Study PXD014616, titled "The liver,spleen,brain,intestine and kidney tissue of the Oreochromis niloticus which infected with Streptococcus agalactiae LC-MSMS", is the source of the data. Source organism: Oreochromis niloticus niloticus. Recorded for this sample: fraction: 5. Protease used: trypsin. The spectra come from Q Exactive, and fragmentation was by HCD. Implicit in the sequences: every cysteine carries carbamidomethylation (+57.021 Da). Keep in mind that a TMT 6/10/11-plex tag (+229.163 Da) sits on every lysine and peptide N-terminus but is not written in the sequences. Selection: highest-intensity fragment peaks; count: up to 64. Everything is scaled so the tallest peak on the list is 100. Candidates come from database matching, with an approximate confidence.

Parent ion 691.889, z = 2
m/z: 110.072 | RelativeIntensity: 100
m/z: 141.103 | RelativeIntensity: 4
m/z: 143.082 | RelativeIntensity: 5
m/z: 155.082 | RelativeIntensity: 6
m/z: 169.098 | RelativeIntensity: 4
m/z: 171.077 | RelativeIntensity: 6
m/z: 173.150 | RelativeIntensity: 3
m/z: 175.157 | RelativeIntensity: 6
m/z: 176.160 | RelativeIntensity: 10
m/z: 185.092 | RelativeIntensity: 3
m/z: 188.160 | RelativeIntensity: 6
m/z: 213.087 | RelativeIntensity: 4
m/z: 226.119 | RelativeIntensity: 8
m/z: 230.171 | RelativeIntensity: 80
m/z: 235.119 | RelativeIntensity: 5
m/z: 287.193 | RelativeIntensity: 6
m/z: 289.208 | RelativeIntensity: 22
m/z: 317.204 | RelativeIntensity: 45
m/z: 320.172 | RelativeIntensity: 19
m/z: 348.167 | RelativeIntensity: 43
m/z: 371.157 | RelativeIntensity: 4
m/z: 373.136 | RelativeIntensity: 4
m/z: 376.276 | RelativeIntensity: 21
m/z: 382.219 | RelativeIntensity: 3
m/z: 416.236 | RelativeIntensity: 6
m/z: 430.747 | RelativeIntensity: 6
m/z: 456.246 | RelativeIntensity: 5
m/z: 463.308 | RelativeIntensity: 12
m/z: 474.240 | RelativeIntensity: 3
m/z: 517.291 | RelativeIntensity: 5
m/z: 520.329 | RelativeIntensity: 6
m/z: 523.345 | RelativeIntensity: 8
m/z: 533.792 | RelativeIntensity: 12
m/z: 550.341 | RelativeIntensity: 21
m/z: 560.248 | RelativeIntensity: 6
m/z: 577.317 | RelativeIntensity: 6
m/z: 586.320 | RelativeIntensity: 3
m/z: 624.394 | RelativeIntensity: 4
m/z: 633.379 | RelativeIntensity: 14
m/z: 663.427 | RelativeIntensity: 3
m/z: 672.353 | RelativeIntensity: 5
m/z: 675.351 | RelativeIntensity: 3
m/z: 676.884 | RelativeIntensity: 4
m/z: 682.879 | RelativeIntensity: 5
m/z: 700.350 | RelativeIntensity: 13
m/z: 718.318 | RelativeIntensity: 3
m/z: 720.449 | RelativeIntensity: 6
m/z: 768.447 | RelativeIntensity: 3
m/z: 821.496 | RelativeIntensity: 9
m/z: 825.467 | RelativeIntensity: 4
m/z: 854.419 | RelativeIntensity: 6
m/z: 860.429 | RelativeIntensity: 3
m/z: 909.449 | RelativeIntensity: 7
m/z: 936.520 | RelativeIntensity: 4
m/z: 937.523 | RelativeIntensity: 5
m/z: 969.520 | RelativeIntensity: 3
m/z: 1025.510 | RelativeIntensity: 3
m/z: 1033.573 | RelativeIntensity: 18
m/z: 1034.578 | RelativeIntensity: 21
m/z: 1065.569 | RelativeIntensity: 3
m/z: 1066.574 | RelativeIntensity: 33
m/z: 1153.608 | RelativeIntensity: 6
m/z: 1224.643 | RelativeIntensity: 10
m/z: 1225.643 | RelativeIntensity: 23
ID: SPGSGGSTFK (0.99)
Calculated mass: 1381.7607 Da | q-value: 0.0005 | Source protein: Caldesmon 1b (I3KJ24) | Observed mass: 1381.763 Da | Cleavage: one end was not made by the enzyme
Matched peaks: 376.276 -> y_1, 523.345 -> y_2, 624.394 -> y_3, 768.447 -> y_5, 825.467 -> y_6, 969.520 -> y_8, 1066.574 -> y_9, 533.792 -> y_9++, 317.204 -> b_1, 672.353 -> b_6, 860.429 -> b_8, 289.208 -> a_1, 682.879 -> prec-H2O++, 230.171 -> tag ion